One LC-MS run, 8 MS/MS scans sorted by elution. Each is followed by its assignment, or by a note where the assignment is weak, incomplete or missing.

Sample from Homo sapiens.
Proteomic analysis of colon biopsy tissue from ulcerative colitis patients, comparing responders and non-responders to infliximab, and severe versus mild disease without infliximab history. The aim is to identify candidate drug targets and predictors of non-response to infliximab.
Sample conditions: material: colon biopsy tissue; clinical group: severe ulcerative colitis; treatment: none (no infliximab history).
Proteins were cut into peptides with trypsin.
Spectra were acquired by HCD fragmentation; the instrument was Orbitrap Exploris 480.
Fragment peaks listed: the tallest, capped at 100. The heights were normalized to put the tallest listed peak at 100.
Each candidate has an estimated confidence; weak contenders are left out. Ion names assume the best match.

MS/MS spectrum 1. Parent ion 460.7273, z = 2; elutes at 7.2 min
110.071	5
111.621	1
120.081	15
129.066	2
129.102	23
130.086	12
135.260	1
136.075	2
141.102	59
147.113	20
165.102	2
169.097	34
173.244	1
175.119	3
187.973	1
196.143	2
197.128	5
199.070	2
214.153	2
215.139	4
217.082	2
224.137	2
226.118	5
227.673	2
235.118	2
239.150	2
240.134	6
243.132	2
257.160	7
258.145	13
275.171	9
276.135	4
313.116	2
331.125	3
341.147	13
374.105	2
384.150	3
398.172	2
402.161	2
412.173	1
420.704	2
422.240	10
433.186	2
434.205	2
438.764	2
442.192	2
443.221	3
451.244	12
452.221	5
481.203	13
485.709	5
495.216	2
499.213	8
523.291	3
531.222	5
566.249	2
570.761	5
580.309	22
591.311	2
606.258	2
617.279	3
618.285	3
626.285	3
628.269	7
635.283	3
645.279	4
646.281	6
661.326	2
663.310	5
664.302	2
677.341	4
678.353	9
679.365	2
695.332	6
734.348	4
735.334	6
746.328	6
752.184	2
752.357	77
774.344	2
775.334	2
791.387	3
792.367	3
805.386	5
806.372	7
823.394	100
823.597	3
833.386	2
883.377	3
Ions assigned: y1 +K = 147.113, y2 +Q = 275.171, y3 +F = 422.240, y4 +T = 523.291, y5 +G = 580.309, y6 +D = 695.332, y7 +G = 752.357, y8 +A = 823.394, b2 +PA = 169.097, b3 +G = 226.118, b4 +D = 341.147, b6 +GT = 499.213, b7 +F = 646.281, b8 +Q = 774.344, y1-H2O = 129.102, y1-NH3 = 130.086, y2-H2O = 257.160, y2-NH3 = 258.145, y7-H2O = 734.348, y7-NH3 = 735.334, y8-H2O = 805.386, y8-NH3 = 806.372, b6-H2O = 481.203, b7-H2O = 628.269, a2 = 141.102, a7 = 618.285, internal AG = 129.066, internal FQ = 276.135, internal GDGT = 331.125, internal GTFQ = 434.205, imm F = 120.081
Candidates, best first:
1. PAGDGTFQK - 99%
Precursor mass error: +0.1 ppm
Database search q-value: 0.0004

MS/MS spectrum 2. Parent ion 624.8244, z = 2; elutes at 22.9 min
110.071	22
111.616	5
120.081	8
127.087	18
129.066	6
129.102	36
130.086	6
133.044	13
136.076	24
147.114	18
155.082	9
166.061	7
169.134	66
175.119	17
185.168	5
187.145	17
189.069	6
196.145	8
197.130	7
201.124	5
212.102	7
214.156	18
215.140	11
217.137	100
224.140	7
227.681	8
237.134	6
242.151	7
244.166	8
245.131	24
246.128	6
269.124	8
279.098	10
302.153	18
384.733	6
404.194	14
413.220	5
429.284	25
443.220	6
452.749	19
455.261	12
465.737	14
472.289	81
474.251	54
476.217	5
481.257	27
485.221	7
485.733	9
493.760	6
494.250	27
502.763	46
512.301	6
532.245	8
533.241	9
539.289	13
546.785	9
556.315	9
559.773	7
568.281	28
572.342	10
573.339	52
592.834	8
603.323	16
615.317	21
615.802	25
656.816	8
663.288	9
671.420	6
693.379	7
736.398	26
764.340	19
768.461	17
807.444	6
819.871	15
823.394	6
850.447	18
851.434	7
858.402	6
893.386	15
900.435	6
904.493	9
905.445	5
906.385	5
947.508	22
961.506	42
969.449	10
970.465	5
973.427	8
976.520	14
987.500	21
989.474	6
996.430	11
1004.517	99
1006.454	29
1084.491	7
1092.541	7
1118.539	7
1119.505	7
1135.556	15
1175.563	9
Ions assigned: y1 +K = 147.114, y4 +PGK(carb) = 472.289, y5 +T = 573.339, y6 +Y = 736.398, y7 +N = 850.447, y8 +P = 947.508, y8++ = 474.251, y9 +G = 1004.517, y9++ = 502.763, y10 +M = 1135.556, y10++ = 568.281, b2 +IM = 245.131, b3 +G = 302.153, y1-H2O = 129.102, y1-NH3 = 130.086, y4-NH3 = 455.261, y5-NH3 = 556.315, y8-NH3++ = 465.737, y9-NH3 = 987.500, y9-H2O++ = 493.760, y9-NH3++ = 494.250, y10-NH3 = 1118.539, y10-NH3++ = 559.773, a2 = 217.137, internal GP-CO = 127.087, internal GP = 155.082, internal MG = 189.069, internal PN = 212.102, internal GPN = 269.124, internal PNYT = 476.217, imm Y = 136.076
Candidates, best first:
1. IMGPNYTPGK(carb)K - 75%

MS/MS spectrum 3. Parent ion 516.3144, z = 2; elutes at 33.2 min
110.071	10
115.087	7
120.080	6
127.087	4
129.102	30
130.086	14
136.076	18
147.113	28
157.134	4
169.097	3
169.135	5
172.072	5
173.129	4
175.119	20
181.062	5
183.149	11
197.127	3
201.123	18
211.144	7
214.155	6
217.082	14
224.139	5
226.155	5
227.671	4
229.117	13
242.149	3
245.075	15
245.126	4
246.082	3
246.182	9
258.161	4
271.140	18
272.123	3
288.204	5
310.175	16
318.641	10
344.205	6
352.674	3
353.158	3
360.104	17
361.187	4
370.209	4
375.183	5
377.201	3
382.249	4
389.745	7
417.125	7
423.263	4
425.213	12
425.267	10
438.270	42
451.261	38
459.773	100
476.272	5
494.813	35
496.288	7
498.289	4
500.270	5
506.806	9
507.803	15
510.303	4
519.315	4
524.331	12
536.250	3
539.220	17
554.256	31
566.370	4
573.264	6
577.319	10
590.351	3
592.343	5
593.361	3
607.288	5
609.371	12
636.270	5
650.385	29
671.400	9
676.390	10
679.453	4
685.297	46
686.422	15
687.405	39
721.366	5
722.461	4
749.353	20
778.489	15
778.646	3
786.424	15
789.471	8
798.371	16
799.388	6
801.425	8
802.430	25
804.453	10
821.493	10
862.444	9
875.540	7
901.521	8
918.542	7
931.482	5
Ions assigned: y1 +K = 147.113, y2 +Y = 310.175, y3 +L = 423.263, y5 +AV = 593.361, y6 +G = 650.385, y7 +K(carb) = 821.493, y8 +P = 918.542, y8++ = 459.773, b2 +LP = 211.144, b3 +K(carb) = 382.249, b5 +GA = 510.303, b6 +V = 609.371, b7 +L = 722.461, y1-H2O = 129.102, y1-NH3 = 130.086, y7-NH3 = 804.453, y8-NH3 = 901.521, y8-NH3++ = 451.261, b6-NH3 = 592.343, a2 = 183.149, p-NH3++ = 507.803, internal PK(carb)GAV = 496.288, imm Y = 136.076
Candidates, best first:
1. LPK(carb)GAVLYK - 65%
2. (carb)-LPKGAVLYK - 15%
Localization is not certain.

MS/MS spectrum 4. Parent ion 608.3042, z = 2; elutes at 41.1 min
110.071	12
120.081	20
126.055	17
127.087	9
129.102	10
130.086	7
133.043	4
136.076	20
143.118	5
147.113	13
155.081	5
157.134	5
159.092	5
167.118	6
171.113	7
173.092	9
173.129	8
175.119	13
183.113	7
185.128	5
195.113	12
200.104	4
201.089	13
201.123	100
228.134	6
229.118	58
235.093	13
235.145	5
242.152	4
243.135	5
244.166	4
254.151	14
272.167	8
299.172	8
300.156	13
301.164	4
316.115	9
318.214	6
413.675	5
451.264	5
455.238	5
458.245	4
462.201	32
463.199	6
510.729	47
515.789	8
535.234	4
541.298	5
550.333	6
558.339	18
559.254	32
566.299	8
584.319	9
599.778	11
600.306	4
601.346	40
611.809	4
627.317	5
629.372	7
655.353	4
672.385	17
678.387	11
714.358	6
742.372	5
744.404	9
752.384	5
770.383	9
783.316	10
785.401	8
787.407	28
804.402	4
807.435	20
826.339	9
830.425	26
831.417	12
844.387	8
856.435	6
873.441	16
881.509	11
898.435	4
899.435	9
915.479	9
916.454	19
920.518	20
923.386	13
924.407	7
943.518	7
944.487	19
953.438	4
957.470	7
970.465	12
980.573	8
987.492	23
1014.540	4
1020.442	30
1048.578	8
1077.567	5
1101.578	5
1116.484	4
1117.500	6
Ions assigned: y1 +K = 147.113, y2 +K(carb) = 318.214, y4 +PW = 601.346, y5 +A = 672.385, y6 +D = 787.407, y7 +E = 916.454, y8 +A = 987.492, b2 +DL = 229.118, b3 +A = 300.156, y1-H2O = 129.102, y1-NH3 = 130.086, y4-NH3 = 584.319, y5-NH3 = 655.353, y6-NH3 = 770.383, y7-H2O = 898.435, y7-NH3 = 899.435, y8-NH3 = 970.465, a2 = 201.123, internal AED = 316.115, internal PWK(carb) = 455.238, imm W = 159.092
Candidates, best first:
1. DLAEDAPWK(carb)K - 90%
Precursor mass error: +0.6 ppm
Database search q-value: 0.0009

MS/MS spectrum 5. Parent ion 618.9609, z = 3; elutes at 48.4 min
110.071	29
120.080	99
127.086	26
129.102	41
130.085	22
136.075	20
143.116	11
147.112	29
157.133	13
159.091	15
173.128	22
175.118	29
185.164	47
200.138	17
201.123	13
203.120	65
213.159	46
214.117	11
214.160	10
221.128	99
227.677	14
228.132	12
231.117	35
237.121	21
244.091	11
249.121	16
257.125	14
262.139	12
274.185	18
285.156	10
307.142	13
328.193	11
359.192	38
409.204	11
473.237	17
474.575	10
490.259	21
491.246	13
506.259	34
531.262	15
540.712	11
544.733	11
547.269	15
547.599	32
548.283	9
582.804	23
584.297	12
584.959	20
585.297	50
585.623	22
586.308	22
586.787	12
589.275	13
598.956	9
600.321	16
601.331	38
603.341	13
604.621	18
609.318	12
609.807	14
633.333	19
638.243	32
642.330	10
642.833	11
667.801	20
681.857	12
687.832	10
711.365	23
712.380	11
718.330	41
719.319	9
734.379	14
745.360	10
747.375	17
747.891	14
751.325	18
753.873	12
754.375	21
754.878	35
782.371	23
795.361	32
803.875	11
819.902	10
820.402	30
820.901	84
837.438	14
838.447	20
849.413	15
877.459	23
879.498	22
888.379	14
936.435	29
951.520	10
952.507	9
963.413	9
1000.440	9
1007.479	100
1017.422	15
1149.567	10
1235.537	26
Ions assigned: y1 +K = 147.112, y2 +C(cam) = 307.142, y5 +SDE = 638.243, y6 +I = 751.325, y7 +H = 888.379, y8 +E = 1017.422, y9++ +A = 544.733, y10 +F = 1235.537, y11++ +V = 667.801, y12++ +T = 718.330, y13++ +K(carb) = 803.875, b2 +TF = 249.121, b7 = 838.447, b10++ +EHI = 609.318, y1-H2O = 129.102, y1-NH3 = 130.085, y13-NH3++ = 795.361, a2 = 221.128, imm H = 110.071, imm F = 120.080
Candidates, best first:
1. TFK(carb)TVFAEHISDEC(cam)K - 90%
Precursor mass error: -0.5 ppm
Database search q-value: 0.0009

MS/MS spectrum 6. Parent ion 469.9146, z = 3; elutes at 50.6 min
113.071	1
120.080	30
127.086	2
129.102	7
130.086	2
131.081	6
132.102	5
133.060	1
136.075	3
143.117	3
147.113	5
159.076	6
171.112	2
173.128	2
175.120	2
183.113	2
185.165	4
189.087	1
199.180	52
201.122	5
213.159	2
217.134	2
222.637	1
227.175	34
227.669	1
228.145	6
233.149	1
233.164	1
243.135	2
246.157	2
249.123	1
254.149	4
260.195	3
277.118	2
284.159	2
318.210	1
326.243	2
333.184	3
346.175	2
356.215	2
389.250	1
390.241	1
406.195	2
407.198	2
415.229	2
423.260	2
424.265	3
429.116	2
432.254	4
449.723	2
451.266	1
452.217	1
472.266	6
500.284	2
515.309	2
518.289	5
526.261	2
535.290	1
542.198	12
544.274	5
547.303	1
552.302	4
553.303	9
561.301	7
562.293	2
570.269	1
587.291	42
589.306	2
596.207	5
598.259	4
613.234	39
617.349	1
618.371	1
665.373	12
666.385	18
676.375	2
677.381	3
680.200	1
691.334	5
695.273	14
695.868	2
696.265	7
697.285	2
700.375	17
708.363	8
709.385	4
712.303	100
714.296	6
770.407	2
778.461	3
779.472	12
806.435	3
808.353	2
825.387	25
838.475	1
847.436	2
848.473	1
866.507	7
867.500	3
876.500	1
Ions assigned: y1 +K = 147.113, y2 +K(carb) = 318.210, y3 +N = 432.254, y4 +E = 561.301, y5 +F = 708.363, b2 +RA = 228.145, b4 +PF = 472.266, b5 +D = 587.291, b6 +L = 700.375, b7 +F = 847.436, y1-H2O = 129.102, y1-NH3 = 130.086, y3-NH3 = 415.229, y4-NH3 = 544.274, y5-NH3 = 691.334, y5-NH3++ = 346.175, b5-NH3 = 570.269, imm F = 120.080
Candidates, best first:
1. RAPFDLFENK(carb)K - 90%
Precursor mass error: -6.2 ppm
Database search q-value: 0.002

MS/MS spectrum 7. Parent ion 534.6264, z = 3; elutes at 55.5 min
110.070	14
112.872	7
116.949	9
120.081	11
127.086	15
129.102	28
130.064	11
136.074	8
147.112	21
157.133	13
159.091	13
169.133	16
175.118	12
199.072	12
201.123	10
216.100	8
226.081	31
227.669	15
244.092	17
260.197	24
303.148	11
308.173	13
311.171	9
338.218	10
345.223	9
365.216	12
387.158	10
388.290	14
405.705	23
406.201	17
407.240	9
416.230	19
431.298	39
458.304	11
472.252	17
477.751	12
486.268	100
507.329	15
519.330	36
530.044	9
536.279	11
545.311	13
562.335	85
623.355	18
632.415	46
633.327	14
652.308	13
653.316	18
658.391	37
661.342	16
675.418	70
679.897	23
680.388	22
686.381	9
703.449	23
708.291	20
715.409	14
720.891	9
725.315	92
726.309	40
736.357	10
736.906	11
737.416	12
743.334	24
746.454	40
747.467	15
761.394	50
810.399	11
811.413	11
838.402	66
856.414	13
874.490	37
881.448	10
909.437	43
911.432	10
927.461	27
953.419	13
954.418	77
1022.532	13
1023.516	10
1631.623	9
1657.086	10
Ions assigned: y1 +K = 147.112, y2 +L = 260.197, y3 +K(carb) = 431.298, y4 +M = 562.335, y5 +L = 675.418, y5++ = 338.218, y6 +A = 746.454, y10++ = 623.355, y11++ +L = 679.897, y12++ +N = 736.906, b2 +EN = 244.092, b6 = 743.334, b7 +I = 856.414, b8 +A = 927.461, y1-H2O = 129.102, y4-NH3 = 545.311, y5-NH3 = 658.391, y6-NH3++ = 365.216, b2-H2O = 226.081, b6-H2O = 725.315, b6-NH3 = 726.309, b7-H2O = 838.402, b8-H2O = 909.437, b9-H2O = 1022.532, b9-NH3 = 1023.516, a2 = 216.100, internal MK(carb) = 303.148, internal LMK(carb) = 416.230
Candidates, best first:
1. ENLDRDIALMK(carb)LK - 90%
Precursor mass error: -2.1 ppm
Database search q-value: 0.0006

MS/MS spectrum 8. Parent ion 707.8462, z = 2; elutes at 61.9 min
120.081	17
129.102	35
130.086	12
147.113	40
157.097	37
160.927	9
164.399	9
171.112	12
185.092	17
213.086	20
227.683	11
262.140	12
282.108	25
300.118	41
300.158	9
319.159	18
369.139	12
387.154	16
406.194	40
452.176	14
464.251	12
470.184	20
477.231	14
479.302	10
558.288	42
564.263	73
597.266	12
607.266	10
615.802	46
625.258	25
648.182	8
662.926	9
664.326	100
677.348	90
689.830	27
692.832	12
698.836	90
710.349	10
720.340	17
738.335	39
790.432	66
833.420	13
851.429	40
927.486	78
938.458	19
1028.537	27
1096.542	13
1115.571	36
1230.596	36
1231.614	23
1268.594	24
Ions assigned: y1 +K = 147.113, y2 +D = 262.140, y3 +G = 319.159, y4 +S = 406.194, y5 +A = 477.231, y6 +S = 564.263, y7 +L = 677.348, y8 +L = 790.432, y9 +H = 927.486, y9++ = 464.251, y10 +T = 1028.537, y11 +S = 1115.571, y11++ = 558.288, y12 +D = 1230.596, y12++ = 615.802, y13++ +P = 664.326, b2 +SP = 185.092, b3 +D = 300.118, b4 +S = 387.154, b6 +TH = 625.258, b7 +L = 738.335, b8 +L = 851.429, b9 +S = 938.458, y1-H2O = 129.102, y1-NH3 = 130.086, b3-H2O = 282.108, b4-H2O = 369.139, b5-H2O = 470.184, b7-H2O = 720.340, b8-H2O = 833.420, a2 = 157.097, a6 = 597.266, a7 = 710.349, p-H2O++ = 698.836, internal PD = 213.086
Candidates, best first:
1. SPDSTHLLSASGDK - 99%
Precursor mass error: +3.0 ppm
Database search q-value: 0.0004